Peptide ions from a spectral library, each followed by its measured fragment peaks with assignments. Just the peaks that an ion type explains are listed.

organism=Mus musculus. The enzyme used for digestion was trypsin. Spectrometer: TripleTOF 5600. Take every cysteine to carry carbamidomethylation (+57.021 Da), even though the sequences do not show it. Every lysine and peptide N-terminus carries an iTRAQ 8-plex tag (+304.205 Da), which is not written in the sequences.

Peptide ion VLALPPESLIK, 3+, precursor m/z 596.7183
- 404.281 (71) (b1),
- 451.315 (60) (y1),
- 517.364 (38) (b2),
- 588.400 (100) (b3),
- 701.485 (26) (b4)
How sure: 99%